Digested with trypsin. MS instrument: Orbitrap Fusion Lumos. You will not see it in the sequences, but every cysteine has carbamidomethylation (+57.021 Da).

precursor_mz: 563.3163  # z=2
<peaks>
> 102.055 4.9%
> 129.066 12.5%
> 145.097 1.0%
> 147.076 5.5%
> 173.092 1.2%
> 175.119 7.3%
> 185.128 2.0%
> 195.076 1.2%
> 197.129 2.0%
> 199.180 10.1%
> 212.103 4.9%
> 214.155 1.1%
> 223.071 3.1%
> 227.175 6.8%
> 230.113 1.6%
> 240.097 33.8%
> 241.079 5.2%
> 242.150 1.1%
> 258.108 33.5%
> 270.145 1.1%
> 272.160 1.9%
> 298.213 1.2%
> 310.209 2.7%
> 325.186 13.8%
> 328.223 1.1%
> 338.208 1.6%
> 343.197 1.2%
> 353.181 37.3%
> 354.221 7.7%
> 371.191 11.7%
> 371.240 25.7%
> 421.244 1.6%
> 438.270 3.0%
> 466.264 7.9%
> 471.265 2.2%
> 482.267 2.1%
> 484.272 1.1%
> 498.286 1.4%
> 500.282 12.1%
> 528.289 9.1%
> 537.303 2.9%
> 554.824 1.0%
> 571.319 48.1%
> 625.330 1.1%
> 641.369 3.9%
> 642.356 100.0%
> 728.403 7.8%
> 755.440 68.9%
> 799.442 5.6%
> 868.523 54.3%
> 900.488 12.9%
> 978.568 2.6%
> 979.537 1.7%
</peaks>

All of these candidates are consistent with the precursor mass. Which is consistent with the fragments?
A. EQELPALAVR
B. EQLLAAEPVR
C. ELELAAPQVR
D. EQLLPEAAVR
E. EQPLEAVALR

Choose B, EQLLAAEPVR. Matches among the b and y ions: 3 for A, 10 for B, 2 for C, 7 for D and 3 for E.

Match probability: 99%
Explained peaks:
- y(6), 642.356
- y(7), 755.440
- y(8), 868.523
- y(5), 571.319
- b(3)-H2O, 353.181
- b(2)-H2O, 240.097
- b(2), 258.108
- y(3), 371.240
- y(4), 500.282
- b(3), 371.191
- internal LL-CO, 199.180
- b(4)-H2O, 466.264
- y(1), 175.119
- internal LL, 227.175
- b(2)-NH3, 241.079
- a(1), 102.055
- b(5)-H2O, 537.303
- y(9)-H2O, 978.568
- y(4)-H2O, 482.267
- internal LA, 185.128
- internal PV, 197.129
- a(2), 230.113
- internal LLA, 298.213
- a(3), 343.197
- b(4), 484.272
- internal QL-CO, 214.155
- internal QL, 242.150
- y(6)-NH3, 625.330